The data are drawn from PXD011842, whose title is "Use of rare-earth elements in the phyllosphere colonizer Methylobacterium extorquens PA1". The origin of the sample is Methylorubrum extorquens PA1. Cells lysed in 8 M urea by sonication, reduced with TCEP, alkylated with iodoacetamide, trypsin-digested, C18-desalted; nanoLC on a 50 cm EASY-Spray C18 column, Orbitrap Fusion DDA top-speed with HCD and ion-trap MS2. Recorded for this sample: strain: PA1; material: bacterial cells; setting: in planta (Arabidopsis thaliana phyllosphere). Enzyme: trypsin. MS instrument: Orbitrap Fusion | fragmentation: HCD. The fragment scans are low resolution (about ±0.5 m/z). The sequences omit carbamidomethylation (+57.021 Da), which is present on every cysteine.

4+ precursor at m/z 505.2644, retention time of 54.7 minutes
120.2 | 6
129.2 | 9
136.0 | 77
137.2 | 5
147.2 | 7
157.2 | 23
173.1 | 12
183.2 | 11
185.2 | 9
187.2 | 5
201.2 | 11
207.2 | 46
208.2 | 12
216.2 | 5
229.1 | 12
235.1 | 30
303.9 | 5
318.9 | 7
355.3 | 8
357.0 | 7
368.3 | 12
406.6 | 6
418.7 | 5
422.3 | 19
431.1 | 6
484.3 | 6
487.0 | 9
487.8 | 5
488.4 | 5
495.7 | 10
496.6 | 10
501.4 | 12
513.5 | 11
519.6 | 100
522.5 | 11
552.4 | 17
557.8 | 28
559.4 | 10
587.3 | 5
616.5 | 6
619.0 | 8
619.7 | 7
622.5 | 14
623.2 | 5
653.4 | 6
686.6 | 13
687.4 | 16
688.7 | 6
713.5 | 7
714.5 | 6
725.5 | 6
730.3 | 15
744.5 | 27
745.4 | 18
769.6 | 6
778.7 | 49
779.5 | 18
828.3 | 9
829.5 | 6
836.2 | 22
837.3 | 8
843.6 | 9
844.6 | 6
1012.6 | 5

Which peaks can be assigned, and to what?
y(1) 147.2 | y(3)++ 173.1 | y(4) 501.4 | y(5) 687.4 | y(6) 744.5 | y(7) 843.6 | y(7)++ 422.3 | y(9)++ 522.5 | y(11)++ 622.5 | y(12)++ 686.6 | y(13)++ 730.3 | y(14)++ 778.7 | y(14)+++ 519.6 | y(15)++ 836.2 | y(15)+++ 557.8 | b(2) 235.1 | b(9)++ 488.4 | y(1)-H2O 129.2 | y(4)-NH3 484.3 | y(14)-H2O++ 769.6 | b(8)-NH3 829.5 | a(2) 207.2 | y(8)++ or y(13)+++ 487.0 | y(9)-H2O++ or y(14)-H2O+++ 513.5 | imm(Y) 136.0 | y(7) iso1 844.6

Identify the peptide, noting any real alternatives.
YAIDPSKAEAEVGWRPTK (prob. 99%)

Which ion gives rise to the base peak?
The peak at m/z 519.6 belongs to y(14)+++, i.e. the last 14 residues (PSKAEAEVGWRPTK), charge 3+.

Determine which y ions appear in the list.
y1, y3, y4, y5, y6, y7, y9, y11, y12, y13, y14 and y15.

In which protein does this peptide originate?
dTDP-glucose 4,6-dehydratase (rfbB, A0AAX3WLK1), residues 295 to 312; number of other genes with the same peptide: 2.

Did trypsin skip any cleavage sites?
The sequence shows 1: after K7.